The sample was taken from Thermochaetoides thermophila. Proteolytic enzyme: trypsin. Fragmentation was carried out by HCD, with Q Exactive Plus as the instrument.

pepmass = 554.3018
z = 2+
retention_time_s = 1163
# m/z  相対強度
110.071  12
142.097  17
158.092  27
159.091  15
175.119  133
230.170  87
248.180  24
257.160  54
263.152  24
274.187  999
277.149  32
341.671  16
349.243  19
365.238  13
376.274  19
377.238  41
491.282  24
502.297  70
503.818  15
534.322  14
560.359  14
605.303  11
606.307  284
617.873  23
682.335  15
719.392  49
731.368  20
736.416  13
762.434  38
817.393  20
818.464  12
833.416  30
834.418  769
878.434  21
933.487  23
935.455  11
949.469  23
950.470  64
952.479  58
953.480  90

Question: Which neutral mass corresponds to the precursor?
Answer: From (m/z − 1.00728) × 2 we get 1106.589 Da.

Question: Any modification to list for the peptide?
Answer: Yes, list a TMT 6/10/11-plex tag on the N-terminus.

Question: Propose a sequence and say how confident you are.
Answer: {"(tmt)-FNDIDVR": "99%"}

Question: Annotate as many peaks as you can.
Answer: y1-NH3 at 158.09, y1 at 175.12, intact tag at 230.17, y2-NH3 at 257.16, y2 at 274.19, a1 at 349.24, b1 at 377.24, b2 at 491.28, y4 at 502.30, b3 at 606.31, b4 at 719.39, y6 at 731.37, b5-NH3 at 817.39, b5 at 834.42, b6 at 933.49

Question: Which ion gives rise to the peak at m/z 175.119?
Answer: The ion y1 gives the peak at m/z 175.119; it corresponds to the last residue (R), charge 1+.